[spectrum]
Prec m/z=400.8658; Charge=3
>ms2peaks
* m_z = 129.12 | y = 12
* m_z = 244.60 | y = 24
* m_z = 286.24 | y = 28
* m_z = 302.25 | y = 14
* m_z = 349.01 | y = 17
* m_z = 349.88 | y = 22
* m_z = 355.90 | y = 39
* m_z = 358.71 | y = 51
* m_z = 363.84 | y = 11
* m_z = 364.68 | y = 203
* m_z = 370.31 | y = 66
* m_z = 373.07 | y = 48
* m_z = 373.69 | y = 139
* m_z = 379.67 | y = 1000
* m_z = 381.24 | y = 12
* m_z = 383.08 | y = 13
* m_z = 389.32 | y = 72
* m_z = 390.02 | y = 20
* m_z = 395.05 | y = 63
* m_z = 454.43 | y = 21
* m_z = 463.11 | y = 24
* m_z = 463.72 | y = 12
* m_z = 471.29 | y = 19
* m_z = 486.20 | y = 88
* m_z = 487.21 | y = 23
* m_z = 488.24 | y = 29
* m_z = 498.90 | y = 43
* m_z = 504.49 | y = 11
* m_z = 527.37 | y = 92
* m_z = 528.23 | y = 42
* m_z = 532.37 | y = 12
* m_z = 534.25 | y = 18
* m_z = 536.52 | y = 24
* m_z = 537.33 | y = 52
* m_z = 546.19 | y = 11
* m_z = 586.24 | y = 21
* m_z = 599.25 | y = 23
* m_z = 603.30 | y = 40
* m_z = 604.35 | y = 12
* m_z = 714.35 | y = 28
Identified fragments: 498.90: y8 2+; 527.37: y9 2+; 486.20: b5-H2O; 395.05: parent-H2O 3+; 487.21: b5-H2O isotope
Leading candidate: M[Oxidation]GAEVYHHLK
ID confidence: 90%
Chemical formula: C53H81N15O15S
Calculated monoisotopic mass: 1199.5757 Da
Share of listed intensity explained: 12%
Protein: phosphopyruvate hydratase (KP509_03G018000, A0A8T2V0M1)
Protein positions: 189-198
Protein's organism: Ceratopteris richardii
Residues the ladder does not order: A3-K10

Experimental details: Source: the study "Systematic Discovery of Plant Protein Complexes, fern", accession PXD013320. Biological source: Ceratopteris richardii. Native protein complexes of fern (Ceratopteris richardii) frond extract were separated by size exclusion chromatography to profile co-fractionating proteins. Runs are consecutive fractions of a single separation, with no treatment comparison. Proteins were digested with trypsin. Spectra were acquired on Orbitrap Fusion. Fragment masses are of low resolution, good to about 0.5 m/z.